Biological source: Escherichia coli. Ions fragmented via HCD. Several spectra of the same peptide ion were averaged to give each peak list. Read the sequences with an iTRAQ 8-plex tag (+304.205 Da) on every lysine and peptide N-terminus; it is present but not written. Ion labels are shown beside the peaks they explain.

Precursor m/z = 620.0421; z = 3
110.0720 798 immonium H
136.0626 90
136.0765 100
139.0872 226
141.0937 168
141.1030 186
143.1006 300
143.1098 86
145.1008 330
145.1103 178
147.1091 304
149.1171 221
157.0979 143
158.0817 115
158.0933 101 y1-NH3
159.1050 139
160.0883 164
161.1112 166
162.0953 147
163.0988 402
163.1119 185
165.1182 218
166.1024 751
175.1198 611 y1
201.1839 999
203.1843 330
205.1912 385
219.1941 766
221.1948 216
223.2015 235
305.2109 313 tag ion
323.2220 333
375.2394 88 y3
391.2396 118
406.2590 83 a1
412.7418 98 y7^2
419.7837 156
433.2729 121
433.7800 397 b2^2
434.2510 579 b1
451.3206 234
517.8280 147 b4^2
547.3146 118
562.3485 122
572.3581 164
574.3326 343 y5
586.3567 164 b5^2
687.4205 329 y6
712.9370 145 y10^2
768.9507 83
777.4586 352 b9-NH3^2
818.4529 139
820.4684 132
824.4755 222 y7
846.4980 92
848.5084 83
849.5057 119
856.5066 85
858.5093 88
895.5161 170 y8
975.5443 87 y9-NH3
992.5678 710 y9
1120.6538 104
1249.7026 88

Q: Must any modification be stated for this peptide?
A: No, none to report.

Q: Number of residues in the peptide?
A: 11 residues in total.

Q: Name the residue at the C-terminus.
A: Arginine, i.e. R.

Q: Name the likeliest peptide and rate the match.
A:
1. EKPAHLAQSIR - 0.99

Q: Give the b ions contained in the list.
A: b1, b2, b4 and b5.